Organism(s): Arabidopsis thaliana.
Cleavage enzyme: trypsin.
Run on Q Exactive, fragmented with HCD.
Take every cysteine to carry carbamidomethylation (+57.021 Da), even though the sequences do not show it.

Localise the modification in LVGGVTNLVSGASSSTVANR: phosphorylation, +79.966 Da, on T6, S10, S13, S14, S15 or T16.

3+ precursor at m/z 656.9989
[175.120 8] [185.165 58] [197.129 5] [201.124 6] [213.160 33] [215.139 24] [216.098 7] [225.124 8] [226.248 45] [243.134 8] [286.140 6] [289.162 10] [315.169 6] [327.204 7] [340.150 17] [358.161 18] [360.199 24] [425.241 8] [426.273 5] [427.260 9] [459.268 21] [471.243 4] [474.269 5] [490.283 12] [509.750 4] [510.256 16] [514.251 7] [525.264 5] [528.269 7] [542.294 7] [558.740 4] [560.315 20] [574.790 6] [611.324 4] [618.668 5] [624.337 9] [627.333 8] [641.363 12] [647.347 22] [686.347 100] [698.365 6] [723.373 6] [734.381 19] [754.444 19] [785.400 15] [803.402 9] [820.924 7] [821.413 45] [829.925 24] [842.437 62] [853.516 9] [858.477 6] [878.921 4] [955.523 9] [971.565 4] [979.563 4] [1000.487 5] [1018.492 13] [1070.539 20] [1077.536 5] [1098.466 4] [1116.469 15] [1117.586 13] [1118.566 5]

On the basis of y8 at 821.413 and b11 at 1077.536, the site that fits is S10, not S13. It is S10, and not T6, that fits b7 at 641.363, b8 at 754.444 and y11 at 1116.469. There is a fit between y7 at 734.381, y8 at 821.413 and b11 at 1077.536 and S10, and none between y7 at 734.381, y8 at 821.413 and b11 at 1077.536 and S14. Localized to S10: LVGGVTNLVS[Phospho]GASSSTVANR.

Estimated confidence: 98%
Ion assignments:
175.120 y1
185.165 a2
201.124 internal VT
213.160 b2
216.098 internal TN
289.162 y2
315.169 y6-H2O²⁺
327.204 b4
360.199 y3
426.273 b5
459.268 y4
509.750 y11-H3PO4²⁺
558.740 y11²⁺
560.315 y5
624.337 parent-H3PO4³⁺
641.363 b7
647.347 y6
723.373 y15-H3PO4²⁺
734.381 y7
754.444 b8
803.402 y8-H2O
821.413 y8
829.925 y18-H3PO4²⁺
853.516 b9
878.921 y18²⁺
979.563 b11-H3PO4
1018.492 y11-H3PO4
1077.536 b11
1098.466 y11-H2O
1116.469 y11
Looks chimeric with: EIDIGVPDEIGR/2 at m/z 656.84, with b2 243.134, b3 358.161, b4 471.243, y4 474.269, b5 528.269, b6 627.333, y6 686.347, y8 842.437, y9 955.523